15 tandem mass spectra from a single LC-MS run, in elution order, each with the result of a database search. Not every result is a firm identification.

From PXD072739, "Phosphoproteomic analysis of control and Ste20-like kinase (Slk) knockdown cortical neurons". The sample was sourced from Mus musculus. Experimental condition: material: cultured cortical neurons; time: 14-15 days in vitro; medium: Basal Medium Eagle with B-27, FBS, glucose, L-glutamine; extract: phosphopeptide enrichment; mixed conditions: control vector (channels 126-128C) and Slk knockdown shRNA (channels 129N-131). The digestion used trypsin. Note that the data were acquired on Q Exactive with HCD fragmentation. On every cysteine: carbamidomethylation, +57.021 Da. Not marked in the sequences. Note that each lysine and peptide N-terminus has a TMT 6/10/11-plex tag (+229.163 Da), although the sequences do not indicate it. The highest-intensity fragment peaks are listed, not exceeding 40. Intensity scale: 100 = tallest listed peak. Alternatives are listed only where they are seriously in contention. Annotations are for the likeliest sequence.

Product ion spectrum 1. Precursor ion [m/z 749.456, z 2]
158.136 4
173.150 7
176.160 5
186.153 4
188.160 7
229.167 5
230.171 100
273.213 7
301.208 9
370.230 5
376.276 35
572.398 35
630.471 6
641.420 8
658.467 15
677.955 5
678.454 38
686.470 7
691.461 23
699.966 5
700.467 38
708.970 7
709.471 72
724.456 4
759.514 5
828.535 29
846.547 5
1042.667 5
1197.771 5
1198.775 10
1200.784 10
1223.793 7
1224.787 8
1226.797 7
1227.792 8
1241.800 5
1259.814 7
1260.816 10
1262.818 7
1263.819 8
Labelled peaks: y1 (376.28); y3 (572.40); b1 (301.21); b2 (658.47); b3 (759.51); y4-98 (641.42); b4-98 (828.54); a1 (273.21); a2 (630.47); p-98(2+) (700.47); tag ion (230.17)
Candidates: {"AKTS[Phospho]PVK": "98%"}
Elemental formula: C56[13C]12H120N12[15N]3O19P | Calculated monoisotopic mass: 1496.8936 Da | Source protein: SPATS2-like protein (Spats2l, Q91WJ7)

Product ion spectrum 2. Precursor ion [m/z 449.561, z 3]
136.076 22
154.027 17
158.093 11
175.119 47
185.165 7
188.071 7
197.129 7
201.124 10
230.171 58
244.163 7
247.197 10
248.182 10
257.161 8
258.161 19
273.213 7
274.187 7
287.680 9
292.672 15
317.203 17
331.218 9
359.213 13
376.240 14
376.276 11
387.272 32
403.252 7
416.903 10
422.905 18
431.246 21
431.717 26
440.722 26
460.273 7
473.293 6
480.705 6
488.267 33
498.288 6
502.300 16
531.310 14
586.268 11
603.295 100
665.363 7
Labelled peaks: y1 (175.12); y2 (274.19); y3 (387.27); y4 (502.30); y5 (665.36); b1 (359.21); b2(2+) (258.16); b5(2+) (480.71); y1-17 (158.09); y2-17 (257.16); b2-17 (498.29); b3-98(2+) (292.67); b5-98(2+) (431.72); a1 (331.22); p-98(3+) (416.90); imm. Y (136.08); tag ion (230.17)
Candidates: {"ERS[Phospho]YDLVR": "99%"}
Elemental formula: C52[13C]4H93N15[15N]O20P | Calculated monoisotopic mass: 1345.6594 Da | Source protein: Lysine-specific demethylase 5B (Kdm5b, Q80Y84)

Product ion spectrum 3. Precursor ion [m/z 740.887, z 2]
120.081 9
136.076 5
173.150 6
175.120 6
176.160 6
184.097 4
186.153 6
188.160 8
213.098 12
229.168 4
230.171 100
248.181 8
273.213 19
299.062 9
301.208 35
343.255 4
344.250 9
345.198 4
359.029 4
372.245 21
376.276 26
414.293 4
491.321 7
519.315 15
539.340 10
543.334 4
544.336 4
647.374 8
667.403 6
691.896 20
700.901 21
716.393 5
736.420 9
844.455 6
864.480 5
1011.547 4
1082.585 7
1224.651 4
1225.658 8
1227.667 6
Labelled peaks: y1 (376.28); y2 (539.34); y3 (667.40); b1 (301.21); b2 (372.25); b3 (519.32); b4 (647.37); y4-98 (736.42); y5-98 (864.48); y6-98 (1011.55); y7-98 (1082.59); b5-98 (716.39); b6-98 (844.46); a1 (273.21); a2 (344.25); a3 (491.32); p-98(2+) (691.90); imm. F (120.08); imm. Y (136.08); tag ion (230.17)
Candidates: {"AAFQS[Phospho]QYK": "99%"}
Elemental formula: C59[13C]8H104N13[15N]2O20P | Calculated monoisotopic mass: 1479.7529 Da | Source protein: ATP-dependent RNA helicase DDX42 (Ddx42, Q810A7)

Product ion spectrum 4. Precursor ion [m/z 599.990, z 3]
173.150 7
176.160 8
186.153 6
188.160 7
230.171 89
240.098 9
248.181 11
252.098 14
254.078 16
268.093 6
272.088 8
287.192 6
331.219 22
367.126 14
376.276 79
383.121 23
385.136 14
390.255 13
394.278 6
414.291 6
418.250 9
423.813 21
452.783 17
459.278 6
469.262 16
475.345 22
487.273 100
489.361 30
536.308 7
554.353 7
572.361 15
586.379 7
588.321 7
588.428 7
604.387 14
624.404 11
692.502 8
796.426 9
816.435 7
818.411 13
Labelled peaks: y1 (376.28); y2 (536.31); y4 (796.43); b2 (414.29); b4-17 (624.40); b7-98(2+) (452.78); tag ion (230.17)
Candidates: {"LAARPPS[Phospho]PYCK": "90%"}
Elemental formula: C72[13C]8H131N18[15N]2O22PS | Calculated monoisotopic mass: 1796.9414 Da

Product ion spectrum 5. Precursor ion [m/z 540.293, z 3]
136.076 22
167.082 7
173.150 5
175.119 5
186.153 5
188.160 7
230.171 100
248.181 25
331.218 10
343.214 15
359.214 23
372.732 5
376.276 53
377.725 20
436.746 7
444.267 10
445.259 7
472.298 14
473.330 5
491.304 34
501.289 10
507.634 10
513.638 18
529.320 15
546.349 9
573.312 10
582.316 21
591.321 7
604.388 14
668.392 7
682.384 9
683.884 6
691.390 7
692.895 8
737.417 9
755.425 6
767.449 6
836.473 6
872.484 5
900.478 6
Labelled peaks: y1 (376.28); y2 (491.30); y3 (604.39); y4 (767.45); b1 (359.21); b2 (472.30); b3 (529.32); b4(2+) (343.21); y5-98 (836.47); b4-17 (668.39); b5-98(2+) (377.73); b8-98(2+) (573.31); a1 (331.22); p-98(3+) (507.63); imm. Y (136.08); tag ion (230.17)
Candidates: {"ELGRS[Phospho]YIDK": "99%"}
Elemental formula: C63[13C]8H118N15[15N]2O23P | Calculated monoisotopic mass: 1617.8533 Da | Source protein: Synaptotagmin-5 (Syt5, Q9R0N5)

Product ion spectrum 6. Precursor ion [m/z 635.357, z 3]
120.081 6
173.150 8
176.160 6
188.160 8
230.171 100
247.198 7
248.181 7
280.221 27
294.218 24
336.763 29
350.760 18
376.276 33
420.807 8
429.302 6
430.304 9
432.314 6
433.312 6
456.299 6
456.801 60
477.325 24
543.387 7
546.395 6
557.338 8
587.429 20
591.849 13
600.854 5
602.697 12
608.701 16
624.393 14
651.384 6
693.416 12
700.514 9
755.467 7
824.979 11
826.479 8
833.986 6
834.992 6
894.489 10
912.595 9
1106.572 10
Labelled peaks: y1 (376.28); y2 (477.33); y3 (624.39); b1 (587.43); b1(2+) (294.22); b2 (700.51); b2(2+) (350.76); b4 (912.60); b4(2+) (456.80); b6(2+) (557.34); y4-98 (693.42); y6-98 (894.49); y8-98 (1106.57); b7-98(2+) (591.85); p-98(3+) (602.70); imm. F (120.08); tag ion (230.17)
Candidates: {"KLPDSNS[Phospho]FTK": "98%"}
Elemental formula: C74[13C]12H142N16[15N]3O26P | Calculated monoisotopic mass: 1903.0425 Da | Source protein: 480-kDa ankyrinG (Ank3, W6PPR4)

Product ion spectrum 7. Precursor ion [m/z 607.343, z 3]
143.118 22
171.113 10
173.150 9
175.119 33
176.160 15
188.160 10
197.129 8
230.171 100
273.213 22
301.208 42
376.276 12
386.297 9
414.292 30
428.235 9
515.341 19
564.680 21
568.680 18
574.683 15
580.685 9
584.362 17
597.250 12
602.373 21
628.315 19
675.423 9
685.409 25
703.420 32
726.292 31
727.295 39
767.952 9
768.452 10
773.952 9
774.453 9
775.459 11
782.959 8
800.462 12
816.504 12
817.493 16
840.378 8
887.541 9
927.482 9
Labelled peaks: y1 (175.12); b1 (301.21); b2 (414.29); b3 (515.34); b4 (602.37); b5 (703.42); b6 (816.50); b7 (887.54); b4-18 (584.36); b5-18 (685.41); a1 (273.21); a2 (386.30); a5 (675.42); p-98(3+) (574.68); tag ion (230.17)
Candidates: {"AITSTLASS[Phospho]FKR": "55%", "AITSTLAS[Phospho]SFKR": "45%"}
Source protein: Glutamate receptor ionotropic, NMDA 1 (Grin1, P35438)

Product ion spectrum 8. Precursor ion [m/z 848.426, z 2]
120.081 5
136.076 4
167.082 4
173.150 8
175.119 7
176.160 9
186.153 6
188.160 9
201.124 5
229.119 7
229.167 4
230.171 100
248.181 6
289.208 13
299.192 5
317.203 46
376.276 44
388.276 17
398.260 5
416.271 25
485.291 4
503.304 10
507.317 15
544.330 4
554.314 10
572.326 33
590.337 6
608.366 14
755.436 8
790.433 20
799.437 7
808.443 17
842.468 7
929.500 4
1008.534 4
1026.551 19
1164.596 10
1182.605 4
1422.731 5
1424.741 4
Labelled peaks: y1 (376.28); y2 (507.32); y3 (608.37); y4 (755.44); y5 (842.47); y6 (929.50); y7 (1026.55); b1 (317.20); b2 (416.27); b3 (503.30); y7-18 (1008.53); y9-98 (1182.61); b2-18 (398.26); b3-18 (485.29); b4-98 (572.33); a1 (289.21); a2 (388.28); p-98(2+) (799.44); imm. F (120.08); tag ion (230.17)
Candidates: {"SVSS[Phospho]PSSFTMK": "98%"}
Elemental formula: C65[13C]8H121N14[15N]2O25PS | Calculated monoisotopic mass: 1694.8356 Da | Source protein: Receptor-type tyrosine-protein phosphatase mu (Ptprm, P28828)

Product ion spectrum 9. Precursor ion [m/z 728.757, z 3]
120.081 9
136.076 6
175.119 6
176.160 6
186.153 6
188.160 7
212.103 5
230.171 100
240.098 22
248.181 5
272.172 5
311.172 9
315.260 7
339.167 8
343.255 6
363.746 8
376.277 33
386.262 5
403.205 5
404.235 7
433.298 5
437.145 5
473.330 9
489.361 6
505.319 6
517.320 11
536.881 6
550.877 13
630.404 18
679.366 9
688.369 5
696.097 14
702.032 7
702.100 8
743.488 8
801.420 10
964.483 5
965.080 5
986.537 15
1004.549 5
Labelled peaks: y1 (376.28); y2 (505.32); b2 (404.24); b3 (517.32); b4 (630.40); b5 (743.49); b6(2+) (550.88); y7-98 (986.54); p-98(3+) (696.10); tag ion (230.17)
Candidates: {"SSILIKPSES[Phospho]VEK": "55%", "SSILIKPS[Phospho]ESVEK": "45%"}

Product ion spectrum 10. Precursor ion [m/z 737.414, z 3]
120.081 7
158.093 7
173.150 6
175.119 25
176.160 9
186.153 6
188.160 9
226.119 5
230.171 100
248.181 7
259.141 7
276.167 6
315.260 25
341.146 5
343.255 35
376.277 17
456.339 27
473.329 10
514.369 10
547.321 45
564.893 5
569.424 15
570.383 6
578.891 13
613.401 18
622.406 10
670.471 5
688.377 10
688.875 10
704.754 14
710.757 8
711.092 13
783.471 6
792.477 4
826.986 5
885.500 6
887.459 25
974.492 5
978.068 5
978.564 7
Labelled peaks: y1 (175.12); y2 (276.17); y5 (547.32); y8 (887.46); b1 (343.26); b2 (456.34); b3 (569.42); b4 (670.47); b5(2+) (514.37); b6(2+) (578.89); y1-17 (158.09); y2-17 (259.14); y14-98(2+) (885.50); b6-17(2+) (570.38); b7-98(2+) (613.40); b10-98(2+) (783.47); b11-98(2+) (826.99); a1 (315.26); p-98(3+) (704.75); internal PQ (226.12); internal PQD (341.15); tag ion (230.17)
Candidates: {"ILITKES[Phospho]PQDSAITR": "99%"}
Elemental formula: C88[13C]8H167N22[15N]2O32P | Calculated monoisotopic mass: 2209.2125 Da | Source protein: Rab GTPase-activating protein 1 (Rabgap1, A2AWA9)

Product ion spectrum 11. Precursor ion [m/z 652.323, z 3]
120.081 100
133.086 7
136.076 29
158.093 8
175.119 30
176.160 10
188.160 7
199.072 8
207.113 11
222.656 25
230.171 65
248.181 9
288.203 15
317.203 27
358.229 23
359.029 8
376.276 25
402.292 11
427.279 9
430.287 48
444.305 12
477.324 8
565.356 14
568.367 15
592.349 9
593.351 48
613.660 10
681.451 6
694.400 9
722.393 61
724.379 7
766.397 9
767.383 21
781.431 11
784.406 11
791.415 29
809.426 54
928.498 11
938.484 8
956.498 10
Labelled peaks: y1 (175.12); y2 (288.20); y3 (444.31); y3(2+) (222.66); b1 (317.20); b2 (430.29); b3 (593.35); b4 (722.39); b5 (809.43); b6 (956.50); y1-17 (158.09); y3-17 (427.28); b5-18 (791.42); b6-18 (938.48); a2 (402.29); a3 (565.36); a4 (694.40); a5 (781.43); a6 (928.50); imm. F (120.08); imm. Y (136.08); tag ion (230.17)
Candidates: {"SLYESFVS[Phospho]SSDRLR": "35%", "SLYESFVSS[Phospho]SDRLR": "35%", "SLYESFVSSS[Phospho]DRLR": "30%"}
Source protein: Negative elongation factor E (Nelfe, P19426)

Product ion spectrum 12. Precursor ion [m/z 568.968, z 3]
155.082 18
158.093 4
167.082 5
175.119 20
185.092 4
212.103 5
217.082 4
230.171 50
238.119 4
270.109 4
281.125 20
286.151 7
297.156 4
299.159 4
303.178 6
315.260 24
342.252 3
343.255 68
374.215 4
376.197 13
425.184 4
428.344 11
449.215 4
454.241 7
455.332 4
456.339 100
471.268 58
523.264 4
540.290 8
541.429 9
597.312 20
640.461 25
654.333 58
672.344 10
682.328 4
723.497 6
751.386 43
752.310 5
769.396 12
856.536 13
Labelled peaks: y1 (175.12); y2 (303.18); y3 (374.22); y4 (471.27); y7 (752.31); y8(2+) (425.18); b1 (343.26); b2 (456.34); b4 (640.46); b6 (856.54); y1-17 (158.09); y2-17 (286.15); y4-17 (454.24); y5-98 (540.29); y6-98 (597.31); y6-98(2+) (299.16); y7-98 (654.33); y8-98 (751.39); y8-98(2+) (376.20); b5-18 (723.50); a1 (315.26); a2 (428.34); a3 (541.43); internal PG (155.08); internal PGG (212.10); internal TD (217.08); internal DPG (270.11); internal PAQ (297.16); tag ion (230.17)
Candidates: {"LLLATDPGGS[Phospho]PAQR": "99%"}
Elemental formula: C68[13C]4H123N19[15N]O25P | Calculated monoisotopic mass: 1703.8810 Da | Source protein: Alpha-tubulin N-acetyltransferase 1 (Atat1, Q8K341)

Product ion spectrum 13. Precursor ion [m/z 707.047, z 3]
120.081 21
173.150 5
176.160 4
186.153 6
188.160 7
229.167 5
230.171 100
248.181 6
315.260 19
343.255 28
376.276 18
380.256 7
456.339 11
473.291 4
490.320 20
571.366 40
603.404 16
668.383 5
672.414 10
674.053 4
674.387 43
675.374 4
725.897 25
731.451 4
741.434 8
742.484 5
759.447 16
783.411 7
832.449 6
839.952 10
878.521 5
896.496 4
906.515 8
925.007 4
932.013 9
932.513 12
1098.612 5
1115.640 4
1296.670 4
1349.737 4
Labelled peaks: y1 (376.28); y2 (490.32); y3 (603.40); y4(2+) (380.26); b1 (343.26); b2 (456.34); b3 (571.37); b4 (672.41); b5 (759.45); b6 (906.52); y2-17 (473.29); y4-17 (742.48); y8-98 (1115.64); y10-98 (1349.74); y10-98(2+) (675.37); y11-98(2+) (725.90); y12-98(2+) (783.41); y13-98(2+) (839.95); b5-18 (741.43); a1 (315.26); a5 (731.45); a6 (878.52); p-98(3+) (674.39); imm. F (120.08); tag ion (230.17)
Candidates: {"LLDTSFASS[Phospho]ERLNK": "50%", "LLDTSFAS[Phospho]SERLNK": "45%"}
Source protein: Protein bassoon (Bsn, O88737)

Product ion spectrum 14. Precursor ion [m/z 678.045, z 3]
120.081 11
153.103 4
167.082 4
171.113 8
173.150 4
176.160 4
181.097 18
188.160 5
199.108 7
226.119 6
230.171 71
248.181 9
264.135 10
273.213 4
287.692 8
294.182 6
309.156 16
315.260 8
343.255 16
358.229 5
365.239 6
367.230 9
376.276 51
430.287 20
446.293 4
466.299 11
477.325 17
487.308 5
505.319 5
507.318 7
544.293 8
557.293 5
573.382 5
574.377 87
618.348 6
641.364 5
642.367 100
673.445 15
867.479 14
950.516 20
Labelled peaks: y1 (376.28); y2 (477.33); y3 (574.38); y3(2+) (287.69); y4 (673.45); b1 (343.26); b2 (430.29); b4 (642.37); b6 (867.48); b7-98 (950.52); a1 (315.26); internal PT-28 (171.11); internal PT-18 (181.10); internal PT (199.11); internal PQ (226.12); tag ion (230.17)
Candidates: {"LSPDPQT[Phospho]PTLVPTK": "85%", "LSPDPQTPT[Phospho]LVPTK": "10%"}
Elemental formula: C83[13C]8H153N18[15N]2O29P | Calculated monoisotopic mass: 2031.1059 Da | Source protein: Microtubule-associated serine/threonine-protein kinase 1 (Mast1, Q9R1L5)

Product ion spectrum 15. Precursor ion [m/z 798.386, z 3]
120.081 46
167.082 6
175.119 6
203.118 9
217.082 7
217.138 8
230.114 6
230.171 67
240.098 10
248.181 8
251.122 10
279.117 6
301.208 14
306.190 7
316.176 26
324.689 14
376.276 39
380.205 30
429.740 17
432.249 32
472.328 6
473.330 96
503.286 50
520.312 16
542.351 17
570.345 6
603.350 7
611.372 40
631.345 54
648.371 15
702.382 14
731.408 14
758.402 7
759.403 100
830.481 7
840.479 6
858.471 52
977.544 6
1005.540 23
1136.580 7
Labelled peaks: y1 (376.28); y2 (473.33); b1 (301.21); b2 (432.25); b3 (503.29); b4 (631.35); b5 (759.40); b6 (858.47); b7 (1005.54); b8 (1136.58); y3-98 (542.35); y4-98 (702.38); a4 (603.35); a5 (731.41); a6 (830.48); a7 (977.54); internal DT (217.08); internal TQ (230.11); internal FM-28 (251.12); internal FM (279.12); imm. F (120.08); tag ion (230.17)
Candidates: {"AMAQQVFMLDTQCS[Phospho]PK": "99%"}
Elemental formula: C94[13C]8H168N23[15N]2O32PS3 | Calculated monoisotopic mass: 2392.1396 Da | Source protein: Brefeldin A-inhibited guanine nucleotide-exchange protein 3 (Arfgef3, Q3UGY8)